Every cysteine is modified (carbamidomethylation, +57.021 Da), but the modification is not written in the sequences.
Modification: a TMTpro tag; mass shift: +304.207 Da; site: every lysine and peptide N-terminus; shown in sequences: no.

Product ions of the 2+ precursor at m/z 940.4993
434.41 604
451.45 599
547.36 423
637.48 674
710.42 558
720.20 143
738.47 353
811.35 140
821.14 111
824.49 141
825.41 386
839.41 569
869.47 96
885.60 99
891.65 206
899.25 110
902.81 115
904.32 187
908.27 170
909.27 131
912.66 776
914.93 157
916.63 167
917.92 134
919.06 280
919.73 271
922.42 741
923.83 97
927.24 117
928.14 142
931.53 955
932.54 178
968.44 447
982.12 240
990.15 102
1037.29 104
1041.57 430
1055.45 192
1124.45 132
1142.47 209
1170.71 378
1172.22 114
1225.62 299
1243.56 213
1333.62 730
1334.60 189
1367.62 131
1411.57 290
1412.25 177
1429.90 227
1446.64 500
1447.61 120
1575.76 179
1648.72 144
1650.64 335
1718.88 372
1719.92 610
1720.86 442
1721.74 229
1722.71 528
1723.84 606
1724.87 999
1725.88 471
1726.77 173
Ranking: {"EIYEESSTWK": 0.99}
Mods: only the fixed ones | Monoisotopic mass: 1878.9860 Da | Precursor error: -1.1 ppm | Matched intensity: 52% | Bond coverage: 9 of 9 | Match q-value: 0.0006 | Source protein: Molybdopterin synthase catalytic subunit (MOCS2, O96007) | Protein positions: 168-177 | Protein's organism: Homo sapiens | Neutral mass: 1878.984 Da | Stretches of unproven order: none
Explained peaks:
451.45: y1
637.48: y2
738.47: y3
825.41: y4
912.66: y5
1041.57: y6
1170.71: y7
1333.62: y8
1446.64: y9
434.41: b1
547.36: b2
710.42: b3
839.41: b4
968.44: b5
1055.45: b6
1142.47: b7
1243.56: b8
1124.45: b7-H2O
1225.62: b8-H2O
1411.57: b9-H2O
811.35: a4
1429.90: b9 or y9-NH3
931.53: p-H2O 2+
1334.60: y8 isotope
1447.61: y9 isotope

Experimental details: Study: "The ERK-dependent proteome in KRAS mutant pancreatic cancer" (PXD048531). The sample was taken from Homo sapiens. Conditions of this sample: material: cultured cells; health: pancreatic ductal adenocarcinoma (KRAS mutant); extract: total peptides (global proteome); multiplexed conditions: SCH772984 1 uM vs vehicle (DMSO), 1 h and 24 h; fraction: 15. Proteins were cut into peptides with trypsin. Mass spectrometer: Orbitrap Fusion Lumos. Fragmentation method: CID. Low-resolution MS/MS; allow 0.5 m/z on fragment masses.